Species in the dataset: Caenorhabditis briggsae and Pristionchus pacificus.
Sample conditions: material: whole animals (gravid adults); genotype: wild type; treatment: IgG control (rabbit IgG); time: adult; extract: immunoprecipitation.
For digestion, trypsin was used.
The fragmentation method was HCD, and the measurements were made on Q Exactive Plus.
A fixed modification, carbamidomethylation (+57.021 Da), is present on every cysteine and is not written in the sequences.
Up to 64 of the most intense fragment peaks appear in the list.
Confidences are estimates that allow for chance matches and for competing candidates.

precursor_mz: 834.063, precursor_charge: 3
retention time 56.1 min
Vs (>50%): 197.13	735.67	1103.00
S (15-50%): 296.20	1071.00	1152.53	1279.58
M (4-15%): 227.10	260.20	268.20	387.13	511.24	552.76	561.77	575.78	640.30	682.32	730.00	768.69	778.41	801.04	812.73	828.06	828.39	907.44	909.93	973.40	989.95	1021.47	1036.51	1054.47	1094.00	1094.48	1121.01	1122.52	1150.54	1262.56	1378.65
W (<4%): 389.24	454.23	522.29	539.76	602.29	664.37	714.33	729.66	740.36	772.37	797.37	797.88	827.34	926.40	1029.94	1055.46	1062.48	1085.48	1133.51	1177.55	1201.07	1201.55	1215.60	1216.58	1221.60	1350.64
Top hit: VPVPECPQNTVENEENM[Oxidation]KEIK [high]
Elemental formula: C104H170N28O39S2 | Calculated mass: 2499.1621 Da | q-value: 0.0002 | Protein's organism: Pristionchus pacificus | Order not fixed by the main ion series: P7-Q8, M17-K18
Peak assignments: y18(2+) 1103.00 | b2 197.13 | y18(3+) 735.67 | b3 296.20 | y19(2+) 1152.53 | y10 1279.58 | y18-64(2+) 1071.00 | y15(2+) 909.93 | b8 907.44 | y2 260.20 | y18-17(2+) 1094.48 | y16(2+) 989.95 | y19(3+) 768.69 | int(PEC) 387.13 | y9 1150.54 | b6 682.32 | p-64(3+) 812.73 | y20(3+) 801.04 | p-17(3+) 828.39 | b10 1122.52 | b19(2+) 1121.01 | y10(2+) 640.30 | y17(2+) 1054.47 | y18-18(2+) 1094.00 | p-18(3+) 828.06 | y11 1378.65 | y9(2+) 575.78 | y10-17 1262.56 | b9 1021.47 | int(PE) 227.10 | y6 778.41 | a3 268.20 | y8 1036.51 | y3 389.24 | y9-17 1133.51 | b11 1221.60 | y7(2+) 454.23 | b12 1350.64 | y13(2+) 13C 797.88 | b5 522.29 | b20(2+) 1177.55 | y5 664.37 | y13(2+) 797.37 | y20(2+) 1201.07 | y12(2+) 740.36